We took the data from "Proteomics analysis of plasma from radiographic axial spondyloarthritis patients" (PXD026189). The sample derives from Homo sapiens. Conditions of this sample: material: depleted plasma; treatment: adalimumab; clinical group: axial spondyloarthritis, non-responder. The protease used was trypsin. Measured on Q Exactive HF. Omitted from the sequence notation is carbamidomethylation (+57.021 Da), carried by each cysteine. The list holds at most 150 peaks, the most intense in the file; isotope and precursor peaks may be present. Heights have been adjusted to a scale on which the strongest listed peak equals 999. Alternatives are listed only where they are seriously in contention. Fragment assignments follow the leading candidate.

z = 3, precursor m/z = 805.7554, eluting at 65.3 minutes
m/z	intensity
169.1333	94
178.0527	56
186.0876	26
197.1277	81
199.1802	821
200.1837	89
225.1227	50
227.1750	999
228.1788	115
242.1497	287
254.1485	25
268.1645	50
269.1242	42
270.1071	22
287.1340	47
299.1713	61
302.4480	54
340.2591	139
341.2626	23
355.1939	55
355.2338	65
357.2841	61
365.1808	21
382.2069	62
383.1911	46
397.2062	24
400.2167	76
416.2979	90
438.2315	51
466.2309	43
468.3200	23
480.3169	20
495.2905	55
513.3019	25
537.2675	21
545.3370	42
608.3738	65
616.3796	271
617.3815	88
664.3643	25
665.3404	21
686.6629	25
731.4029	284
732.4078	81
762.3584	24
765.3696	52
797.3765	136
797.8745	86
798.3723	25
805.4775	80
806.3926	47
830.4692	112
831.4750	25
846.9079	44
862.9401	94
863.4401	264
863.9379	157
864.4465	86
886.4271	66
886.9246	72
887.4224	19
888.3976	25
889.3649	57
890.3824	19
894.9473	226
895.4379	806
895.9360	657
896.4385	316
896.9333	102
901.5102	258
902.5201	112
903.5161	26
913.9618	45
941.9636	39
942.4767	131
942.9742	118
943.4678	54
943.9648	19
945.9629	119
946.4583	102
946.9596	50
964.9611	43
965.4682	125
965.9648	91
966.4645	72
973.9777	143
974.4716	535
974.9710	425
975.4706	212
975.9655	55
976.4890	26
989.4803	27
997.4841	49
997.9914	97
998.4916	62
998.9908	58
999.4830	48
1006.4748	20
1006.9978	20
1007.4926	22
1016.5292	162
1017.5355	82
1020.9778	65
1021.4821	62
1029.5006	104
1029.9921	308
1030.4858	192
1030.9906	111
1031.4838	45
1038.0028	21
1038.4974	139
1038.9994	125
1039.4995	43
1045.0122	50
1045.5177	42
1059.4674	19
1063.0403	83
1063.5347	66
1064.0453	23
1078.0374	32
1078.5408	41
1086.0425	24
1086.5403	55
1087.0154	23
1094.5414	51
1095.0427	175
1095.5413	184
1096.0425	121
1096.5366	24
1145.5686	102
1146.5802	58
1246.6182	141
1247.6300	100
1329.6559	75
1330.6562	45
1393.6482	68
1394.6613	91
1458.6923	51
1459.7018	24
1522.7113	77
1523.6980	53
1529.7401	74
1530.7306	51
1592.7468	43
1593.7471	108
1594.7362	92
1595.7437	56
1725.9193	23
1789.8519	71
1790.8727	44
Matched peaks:
169.1333: internal PV-CO
186.0876: internal QG
197.1277: internal PV
199.1802: a2+
200.1837: a2+ isotope
227.1750: b2+
228.1788: b2+ isotope
242.1497: internal LQ
268.1645: internal PVA
269.1242: internal QGT-H2O
287.1340: internal QGT
299.1713: internal LQG
340.2591: b3+
341.2626: b3+ isotope
355.2338: internal LLQ
397.2062: internal PVAQ[+0.9840]
400.2167: internal LQGT
416.2979: y3+
468.3200: b4+
545.3370: y4+
608.3738: b6-H2O+
616.3796: y5+
617.3815: y5+ isotope
731.4029: y6+
732.4078: y6+ isotope
765.3696: y14-CH4SO++
797.3765: y14++
797.8745: y14++ isotope
798.3723: y14++ 2nd isotope
830.4692: y7+
831.4750: y7+ isotope
846.9079: y15++
863.4401: y16-CH4SO++
863.9379: y16-CH4SO++ isotope
864.4465: y16-CH4SO++ 2nd isotope
886.4271: y16-H2O++
886.9246: y16-H2O++ isotope
887.4224: y16-H2O++ 2nd isotope
895.4379: y16++
895.9360: y16++ isotope
896.4385: y16++ 2nd isotope
896.9333: y16++ 3rd isotope
901.5102: y8+
902.5201: y8+ isotope
903.5161: y8+ 2nd isotope
913.9618: y17-CH4SO++
945.9629: y17++
946.4583: y17++ isotope
946.9596: y17++ 2nd isotope
965.4682: y18-H2O++
965.9648: y18-H2O++ isotope
966.4645: y18-H2O++ 2nd isotope
974.4716: y18++
974.9710: y18++ isotope
975.4706: y18++ 2nd isotope
975.9655: y18++ 3rd isotope
1016.5292: y9+
1017.5355: y9+ isotope
1029.5006: y19-H2O++
1029.9921: y19-NH3++
1030.4858: y19-NH3++ isotope
1030.9906: y19-NH3++ 2nd isotope
1031.4838: y19-NH3++ 3rd isotope
1038.4974: y19++
1038.9994: y19++ isotope
1039.4995: y19++ 2nd isotope
1063.0403: y20-CH4SO++
1063.5347: y20-CH4SO++ isotope
1064.0453: y20-CH4SO++ 2nd isotope
1086.0425: y20-H2O++
1086.5403: y20-NH3++
1095.0427: y20++
1095.5413: y20++ isotope
1096.0425: y20++ 2nd isotope
1096.5366: y20++ 3rd isotope
1145.5686: y10+
1146.5802: y10+ isotope
1246.6182: y11+
1247.6300: y11+ isotope
1329.6559: y12-CH4SO+
1330.6562: y12-CH4SO+ isotope
1393.6482: y12+
1394.6613: y12+ isotope
1522.7113: y13+
1529.7401: y14-CH4SO+
1530.7306: y14-CH4SO+ isotope
1593.7471: y14+
1789.8519: y16+
Candidate sequences: {"ILLQGTPVAQ[+0.9840]M[+15.9949]TEDAVDAERLK": "98%"}
Elemental formula: C103H175N27O37S
Calculated mass: 2414.2363 Da
Mass error: +3.3 ppm
Share of listed intensity explained: 80%
Bond coverage: 18 of 21
From protein: Complement C3 (C3, P01024)
Position in protein: 980-1001
Precursor neutral mass: 2414.244 Da